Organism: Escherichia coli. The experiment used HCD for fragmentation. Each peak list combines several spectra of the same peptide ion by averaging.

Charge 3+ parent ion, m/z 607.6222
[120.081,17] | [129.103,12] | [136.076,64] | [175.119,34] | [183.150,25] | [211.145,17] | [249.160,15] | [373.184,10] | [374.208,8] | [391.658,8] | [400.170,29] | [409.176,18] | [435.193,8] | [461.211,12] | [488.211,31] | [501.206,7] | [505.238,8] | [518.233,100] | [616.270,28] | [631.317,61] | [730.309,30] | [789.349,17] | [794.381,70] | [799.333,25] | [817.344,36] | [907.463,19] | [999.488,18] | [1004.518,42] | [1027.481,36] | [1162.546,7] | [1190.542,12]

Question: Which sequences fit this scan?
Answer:
  RTDDQNSPLYIGNGDR | 99%

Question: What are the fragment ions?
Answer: 136.076 is imm. Y, 175.119 is y1, 183.150 is PL-CO internal, 211.145 is PL internal, 373.184 is b3, 374.208 is PLY internal, 400.170 is b7-H2O 2+, 409.176 is b7 2+, 461.211 is y4, 488.211 is b4, 501.206 is y5-NH3, 505.238 is b9-H2O 2+, 518.233 is y5, 616.270 is b5, 631.317 is y6, 730.309 is b6, 789.349 is a7, 794.381 is y7, 799.333 is b7-H2O, 817.344 is b7, 907.463 is y8, 999.488 is a9, 1004.518 is y9, 1027.481 is b9, 1162.546 is a10, 1190.542 is b10